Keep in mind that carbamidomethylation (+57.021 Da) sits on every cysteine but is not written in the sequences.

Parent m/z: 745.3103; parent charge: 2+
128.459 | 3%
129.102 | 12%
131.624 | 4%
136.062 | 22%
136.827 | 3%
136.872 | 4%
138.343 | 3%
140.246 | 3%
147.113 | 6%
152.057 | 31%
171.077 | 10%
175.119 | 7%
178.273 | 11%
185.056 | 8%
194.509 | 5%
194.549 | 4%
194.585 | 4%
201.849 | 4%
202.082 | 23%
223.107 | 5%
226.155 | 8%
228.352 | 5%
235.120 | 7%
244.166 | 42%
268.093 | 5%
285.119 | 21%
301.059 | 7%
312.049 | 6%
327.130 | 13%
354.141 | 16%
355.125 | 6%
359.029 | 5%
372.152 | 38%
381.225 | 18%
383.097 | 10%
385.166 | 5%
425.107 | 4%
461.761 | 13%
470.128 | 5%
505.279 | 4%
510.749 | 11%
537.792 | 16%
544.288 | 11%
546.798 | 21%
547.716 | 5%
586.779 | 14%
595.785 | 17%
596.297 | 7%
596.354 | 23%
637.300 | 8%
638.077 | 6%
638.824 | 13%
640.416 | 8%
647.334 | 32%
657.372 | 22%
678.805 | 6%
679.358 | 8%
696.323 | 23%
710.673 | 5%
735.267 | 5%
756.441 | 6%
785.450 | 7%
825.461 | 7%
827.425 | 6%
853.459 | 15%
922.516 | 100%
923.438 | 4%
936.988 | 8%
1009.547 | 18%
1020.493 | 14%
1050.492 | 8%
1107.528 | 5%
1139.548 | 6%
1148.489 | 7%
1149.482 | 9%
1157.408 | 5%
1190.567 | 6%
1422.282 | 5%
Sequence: SNT(ph)SPS(ph)VLYHPK, 99%
Chemical formula: C59H94N16O25P2
Theoretical neutral mass: 1488.6051 Da
Share of listed intensity explained: 52%
Backbone bonds with an ion: 10 of 11
Measured neutral mass: 1488.606 Da
Stretches of unproven order: S1-N2
Peak assignments: y8-H3PO4 922.52; y2 244.17; b4-H3PO4 372.15; p-H3PO4(2+) 696.32; b2 202.08; y5 657.37; b3-H3PO4 285.12; y9-H3PO4 1009.55; y3 381.23; y10-H3PO4(2+) 595.79; y8 1020.49; y8-H3PO4(2+) 461.76; y1-H2O 129.10; y8(2+) 510.75; y4 544.29; b3 383.10; y2-H2O 226.16; b2-NH3 185.06; y7-H3PO4 825.46; y10-H3PO4(2+) 13C 596.30; int HP 235.12; y6 756.44; y10-H3PO4 1190.57; y1 147.11; b7-H3PO4 735.27; b4 470.13; y9 1107.53; y7 923.44; y9-H3PO4(2+) 505.28

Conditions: Species in the dataset: Saccharomyces cerevisiae and Homo sapiens. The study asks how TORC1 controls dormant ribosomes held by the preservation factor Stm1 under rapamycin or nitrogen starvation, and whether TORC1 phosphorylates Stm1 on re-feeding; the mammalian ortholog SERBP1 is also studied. Sample details: extract: phosphopeptides (Fe(III)-IMAC enrichment). What were the spectra measured on? Orbitrap Fusion Lumos.